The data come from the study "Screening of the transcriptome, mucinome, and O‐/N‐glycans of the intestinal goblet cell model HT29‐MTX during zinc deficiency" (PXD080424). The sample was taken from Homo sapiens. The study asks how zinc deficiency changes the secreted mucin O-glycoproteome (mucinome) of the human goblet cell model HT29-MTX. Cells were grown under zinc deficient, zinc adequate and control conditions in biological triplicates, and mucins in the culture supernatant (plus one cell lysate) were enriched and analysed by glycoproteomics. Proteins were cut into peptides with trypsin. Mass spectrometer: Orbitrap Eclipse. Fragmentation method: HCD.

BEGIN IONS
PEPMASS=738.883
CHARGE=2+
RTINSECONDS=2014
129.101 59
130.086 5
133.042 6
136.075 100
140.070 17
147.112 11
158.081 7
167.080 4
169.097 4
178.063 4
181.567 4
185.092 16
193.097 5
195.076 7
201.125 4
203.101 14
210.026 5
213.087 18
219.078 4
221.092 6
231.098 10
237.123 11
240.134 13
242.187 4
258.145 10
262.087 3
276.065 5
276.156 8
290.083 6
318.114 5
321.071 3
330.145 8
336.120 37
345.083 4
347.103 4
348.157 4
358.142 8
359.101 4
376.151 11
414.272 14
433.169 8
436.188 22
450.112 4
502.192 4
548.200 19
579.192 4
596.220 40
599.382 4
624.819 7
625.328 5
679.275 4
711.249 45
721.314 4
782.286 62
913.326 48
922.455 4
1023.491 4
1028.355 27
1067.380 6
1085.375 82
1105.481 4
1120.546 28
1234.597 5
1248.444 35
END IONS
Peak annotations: 147.112 -> y1 +K; 414.272 -> y4 +PAV; 922.455 -> y9; 1023.491 -> y10 +T; 1120.546 -> y11 +P; 624.819 -> y12^2 +K; 129.101 -> y1-H2O; 130.086 -> y1-NH3; 201.125 -> a2; 136.075 -> imm(Y)
Candidates:
  VEKPTCANGYPAVK | 60%
Precursor neutral mass: 1475.751 Da